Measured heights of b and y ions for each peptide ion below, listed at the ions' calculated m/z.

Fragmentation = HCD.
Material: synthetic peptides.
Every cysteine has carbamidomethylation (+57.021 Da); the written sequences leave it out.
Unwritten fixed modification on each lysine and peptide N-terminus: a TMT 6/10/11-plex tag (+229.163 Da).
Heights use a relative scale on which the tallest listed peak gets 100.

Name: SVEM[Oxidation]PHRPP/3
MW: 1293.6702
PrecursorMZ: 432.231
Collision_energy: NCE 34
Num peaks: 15
116.071 4 y1
213.123 23 y2
253.645 16 y4 2+
302.172 43 y5 2+
317.202 15 b1
369.224 27 y3
375.689 1 y6 2+
416.271 64 b2
463.734 2 b6 2+
506.283 43 y4
541.784 3 b7 2+
545.313 100 b3
603.336 67 y5
692.349 7 b4
750.372 1 y6

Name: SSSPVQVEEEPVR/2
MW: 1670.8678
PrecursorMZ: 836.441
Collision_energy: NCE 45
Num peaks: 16
175.119 100 y1
274.187 5 y2
317.202 39 b1
371.240 92 y3
404.234 38 b2
491.266 85 b3
500.283 24 y4
629.325 13 y5
687.387 48 b5
758.368 7 y6
815.446 44 b6
857.436 5 y7
914.514 6 b7
1043.557 8 b8
1084.563 4 y9
1181.616 10 y10

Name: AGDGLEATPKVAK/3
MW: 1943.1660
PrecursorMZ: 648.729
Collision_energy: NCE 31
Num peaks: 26
301.207 11 b1
358.229 3 b2
376.276 10 y1
447.313 17 y2
473.256 62 b3
500.850 100 y5 2+
530.277 5 b4
546.381 13 y3
551.373 21 y6 2+
586.892 34 y7 2+
651.413 10 y8 2+
699.903 21 b10 2+
707.955 3 y9 2+
736.466 82 y10 2+
749.438 17 b11 2+
772.404 27 b6
784.956 12 b12 2+
793.980 11 y11 2+
822.490 20 y12 2+
843.441 19 b7
903.639 3 y4
944.489 28 b8
1000.692 27 y5
1101.740 3 y6
1172.777 2 y7
1301.819 1 y8

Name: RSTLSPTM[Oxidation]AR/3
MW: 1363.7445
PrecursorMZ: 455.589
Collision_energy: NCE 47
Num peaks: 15
175.119 100 y1
193.639 34 b1 2+
237.155 12 b2 2+
246.156 33 y2
287.679 34 b3 2+
296.150 2 y5 2+
344.221 8 b4 2+
386.271 5 b1
387.737 64 b5 2+
436.264 13 b6 2+
486.787 15 b7 2+
494.239 7 y4
574.351 12 b3
687.435 7 b4
774.467 8 b5

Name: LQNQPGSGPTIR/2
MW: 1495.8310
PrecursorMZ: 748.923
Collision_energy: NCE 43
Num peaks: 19
175.119 97 y1
288.203 19 y2
343.254 100 b1
389.251 2 y3
471.313 68 b2
486.303 15 y4
543.325 22 y5
585.356 57 b3
630.357 7 y6
687.378 9 y7
713.414 65 b4
784.431 63 y8
810.467 2 b5
867.489 8 b6
912.490 9 y9
954.521 9 b7
1011.542 11 b8
1026.533 15 y10
1154.591 13 y11

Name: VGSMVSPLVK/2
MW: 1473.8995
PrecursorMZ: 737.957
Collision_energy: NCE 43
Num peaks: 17
329.239 41 b1
376.276 100 y1
386.260 28 b2
473.292 62 b3
475.344 41 y2
588.428 7 y3
604.333 67 b4
685.481 57 y4
703.401 39 b5
790.433 34 b6
871.581 6 y6
887.486 3 b7
1000.570 10 b8
1002.622 3 y7
1089.654 1 y8
1099.638 5 b9
1146.675 5 y9

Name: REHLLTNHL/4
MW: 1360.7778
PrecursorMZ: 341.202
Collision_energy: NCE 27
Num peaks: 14
132.102 3 y1
218.129 6 b3 3+
258.161 14 b2 2+
269.161 20 y2
326.690 100 b3 2+
383.232 38 b4 2+
386.271 2 b1
439.774 8 b5 2+
484.251 17 y4
490.298 5 b6 2+
515.314 5 b2
547.319 13 b7 2+
597.336 5 y5
652.373 5 b3

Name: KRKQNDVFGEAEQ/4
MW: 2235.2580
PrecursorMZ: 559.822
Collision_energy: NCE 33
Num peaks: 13
147.076 39 y1
276.119 2 y2
486.643 18 b6 3+
519.666 3 b7 3+
568.689 6 b8 3+
587.696 12 b9 3+
630.710 100 b10 3+
654.389 85 b11 3+
697.404 84 b12 3+
729.461 2 b6 2+
881.041 1 b9 2+
945.562 8 b10 2+
981.080 4 b11 2+

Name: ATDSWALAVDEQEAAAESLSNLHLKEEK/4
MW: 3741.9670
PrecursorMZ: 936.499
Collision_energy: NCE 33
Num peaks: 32
301.207 6 b1
376.276 26 y1
402.255 4 b2
496.313 5 y4 2+
505.318 9 y2
517.282 18 b3
552.855 7 y5 2+
604.314 21 b4
621.385 19 y6 2+
634.361 10 y3
677.927 10 y7 2+
734.948 6 y8 2+
778.464 26 y9 2+
790.393 24 b5
835.006 13 y10 2+
861.430 100 b6
878.522 36 y11 2+
943.043 31 y12 2+
974.514 43 b7
978.562 42 y13 2+
991.619 10 y4
1014.081 42 y14 2+
1045.552 43 b8
1049.599 31 y15 2+
1104.703 8 y5
1114.120 18 y16 2+
1144.620 20 b9
1178.150 4 y17 2+
1241.762 11 y6
1259.647 9 b10
1300.184 9 y19 2+
1388.690 4 b11

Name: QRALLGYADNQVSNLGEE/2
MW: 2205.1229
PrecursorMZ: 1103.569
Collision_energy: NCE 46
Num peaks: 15
148.060 15 y1
358.229 29 b1
514.330 22 b2
585.367 11 b3
609.346 100 b9 2+
666.367 57 b10 2+
698.451 14 b4
730.396 19 b11 2+
811.535 8 b5
868.557 19 b6
1031.620 7 b7
1102.657 9 b8
1217.684 33 b9
1331.727 9 b10
1459.786 4 b11

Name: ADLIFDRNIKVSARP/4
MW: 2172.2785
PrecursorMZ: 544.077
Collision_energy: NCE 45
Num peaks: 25
116.071 20 y1
272.172 2 y2
301.207 10 b1
343.209 3 y3
416.234 100 b2
423.937 13 y9 3+
430.241 8 y4
443.787 8 y6 2+
500.329 7 y7 2+
529.318 69 b3
530.803 6 b7 2+
548.996 6 y12 3+
557.351 18 y8 2+
582.022 4 b11 3+
586.691 9 y13 3+
587.825 3 b8 2+
611.033 4 b12 3+
625.033 2 y14 3+
634.712 5 b13 3+
642.402 25 b4
644.367 3 b9 2+
766.449 6 y11 2+
789.471 3 b5
879.533 3 y13 2+
904.498 10 b6

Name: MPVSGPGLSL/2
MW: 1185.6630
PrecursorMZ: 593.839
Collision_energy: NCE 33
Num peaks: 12
132.102 14 y1
219.134 42 y2
332.218 2 y3
361.211 23 b1
458.263 4 b2
486.292 9 y5
543.314 5 y6
557.332 34 b3
644.364 32 b4
701.385 69 b5
855.460 100 b7
968.544 26 b8

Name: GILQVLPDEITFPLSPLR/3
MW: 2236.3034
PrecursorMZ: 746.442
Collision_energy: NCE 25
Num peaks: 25
175.119 2 y1
341.716 10 y6 2+
385.256 6 y3
400.276 2 b2
415.250 6 y7 2+
472.288 8 y4
513.360 4 b3
585.372 6 y5
641.418 31 b4
682.425 68 y6
692.877 27 y12 2+
740.487 62 b5
749.419 5 y13 2+
829.493 25 y7
853.571 100 b6
930.541 39 y8
1043.625 6 y9
1065.651 3 b8
1172.667 5 y10
1194.693 12 b9
1287.694 4 y11
1307.777 3 b10
1384.747 54 y12
1408.825 2 b11
1555.893 2 b12

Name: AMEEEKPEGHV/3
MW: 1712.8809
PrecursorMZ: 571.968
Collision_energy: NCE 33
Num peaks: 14
255.145 22 y2
301.207 4 b1
312.167 11 y3
432.248 5 b2
538.262 15 y5
561.290 9 b3
588.820 100 b6 2+
637.347 5 b7 2+
690.333 9 b4
701.868 41 b8 2+
707.348 8 y10 2+
730.379 87 b9 2+
798.908 5 b10 2+
819.376 9 b5